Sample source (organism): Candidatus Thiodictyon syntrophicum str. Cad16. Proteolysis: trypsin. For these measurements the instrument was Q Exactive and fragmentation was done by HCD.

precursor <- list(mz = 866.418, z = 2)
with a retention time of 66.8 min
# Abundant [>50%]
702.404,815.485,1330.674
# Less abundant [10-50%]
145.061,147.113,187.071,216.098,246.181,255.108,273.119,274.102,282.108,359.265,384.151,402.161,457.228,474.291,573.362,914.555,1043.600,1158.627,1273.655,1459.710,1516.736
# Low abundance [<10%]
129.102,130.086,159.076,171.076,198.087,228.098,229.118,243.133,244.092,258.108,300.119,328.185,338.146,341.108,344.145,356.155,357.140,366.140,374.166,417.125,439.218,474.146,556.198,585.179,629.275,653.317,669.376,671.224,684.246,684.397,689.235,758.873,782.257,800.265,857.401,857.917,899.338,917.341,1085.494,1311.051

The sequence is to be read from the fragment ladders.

Precursor record: m/z 866.418 | charge 2+ | neutral mass 1730.821 Da.

y-ion ladder, read starting at the C-terminus, from H2O plus a proton (19.018):
y1 147.113: +128.095 = K
y2 246.181: +99.068 = V
y3 359.265: +113.084 = L/I
y4 474.291: +115.026 = D
y5 573.362: +99.071 = V
y6 702.404: +129.042 = E
y7 815.485: +113.081 = L/I
y8 914.555: +99.070 = V
y9 1043.600: +129.045 = E
y10 1158.627: +115.027 = D
y11 1273.655: +115.028 = D
y12 1330.674: +57.019 = G
y13 1459.710: +129.036 = E
y14 1516.736: +57.026 = G
MH+ exceeds the last y ion by 215.09, corresponding to possibly N + T, or Q + S (order not shown)

The b ions, taken from the N-terminus, build up from a proton (1.007):
b2 145.061: +144.054 = possibly G + S (order not shown)
b3 216.098: +71.037 = A
b4 273.119: +57.021 = G
b5 402.161: +129.042 = E
b(n) 689.235: +287.074 = a gap of unknown composition
b(n) 917.341: +228.106 = possibly D + L/I, or E + V, or M + P (order not shown)

Partial sequence: <gap 144.054>AGEGDDEVLEVDLVK. L = Leu or Ile.

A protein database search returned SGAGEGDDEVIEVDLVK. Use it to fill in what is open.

SG accounts for the 144.054 gap (calc. 144.053).
The whole peptide comes to 1730.821 Da, against 1730.821 measured.

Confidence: secure
Fragment assignments: 129.102 is y1-H2O, 130.086 is y1-NH3, 145.061 is b2, 147.113 is y1, 159.076 is internal GE-CO, 187.071 is internal GE, 198.087 is b3-H2O, 216.098 is b3, 229.118 is internal EV, 243.133 is internal IE, 244.092 is internal GEG, 246.181 is y2, 255.108 is b4-H2O, 258.108 is internal AGE, 273.119 is b4, 328.185 is internal VDL, 344.145 is internal DEV, 359.265 is y3, 374.166 is a5, 384.151 is b5-H2O, 402.161 is b5, 417.125 is internal EGDD, 457.228 is internal DEVI, 474.291 is y4, 556.198 is b7-H2O, 573.362 is y5, 671.224 is b8-H2O, 684.397 is y6-H2O, 689.235 is b8, 702.404 is y6, 758.873 is y14 2+, 800.265 is b9-H2O, 815.485 is y7, 899.338 is b10-H2O, 914.555 is y8, 917.341 is b10, 1043.600 is y9, 1158.627 is y10, 1273.655 is y11, 1330.674 is y12, 1459.710 is y13, 1516.736 is y14